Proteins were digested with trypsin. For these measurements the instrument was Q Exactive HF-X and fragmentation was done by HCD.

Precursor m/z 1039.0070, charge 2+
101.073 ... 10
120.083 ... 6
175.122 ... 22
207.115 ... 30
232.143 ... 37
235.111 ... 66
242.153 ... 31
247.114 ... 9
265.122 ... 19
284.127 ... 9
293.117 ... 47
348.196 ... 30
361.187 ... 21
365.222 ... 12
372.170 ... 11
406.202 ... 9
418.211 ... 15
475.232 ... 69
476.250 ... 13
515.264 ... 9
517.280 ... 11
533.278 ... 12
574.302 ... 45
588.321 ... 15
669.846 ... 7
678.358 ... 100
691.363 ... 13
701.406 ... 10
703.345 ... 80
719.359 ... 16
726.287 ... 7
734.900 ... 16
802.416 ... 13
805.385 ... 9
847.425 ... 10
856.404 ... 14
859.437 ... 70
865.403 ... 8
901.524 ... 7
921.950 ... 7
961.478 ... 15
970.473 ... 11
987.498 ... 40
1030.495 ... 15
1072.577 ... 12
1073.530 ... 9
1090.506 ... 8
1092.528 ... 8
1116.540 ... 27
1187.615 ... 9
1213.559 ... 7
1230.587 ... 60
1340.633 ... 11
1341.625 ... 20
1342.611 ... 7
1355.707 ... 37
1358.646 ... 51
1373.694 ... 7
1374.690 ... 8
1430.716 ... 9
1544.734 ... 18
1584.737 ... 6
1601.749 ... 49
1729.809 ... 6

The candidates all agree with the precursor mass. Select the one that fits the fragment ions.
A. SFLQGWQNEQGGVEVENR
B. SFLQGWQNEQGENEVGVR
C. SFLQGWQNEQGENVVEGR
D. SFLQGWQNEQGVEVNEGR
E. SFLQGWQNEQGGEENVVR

SFLQGWQNEQGVEVNEGR, labeled D. Looking at matched b and y ions, we get 21 for A, 19 for B, 21 for C, 23 for D and 19 for E.

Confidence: very strong, 99%
Explained peaks:
101.073  immonium Q
120.083  immonium F
175.122  y1
207.115  a2
232.143  y2
235.111  b2
242.153  int LQ
348.196  b3
361.187  y3
372.170  int QGW
475.232  y4
515.264  b5-H2O
533.278  b5
574.302  y5
691.363  a6
703.345  y6
719.359  b6
802.416  y7
847.425  b7
856.404  y15-H2O++
859.437  y8
865.403  y15++
921.950  y16++
970.473  y9-NH3
987.498  y9
1030.495  prec-NH3++
1090.506  b9
1116.540  y10
1213.559  y11-NH3
1230.587  y11
1340.633  y12-H2O
1341.625  y12-NH3
1358.646  y12
1544.734  y13
1601.749  y14
1729.809  y15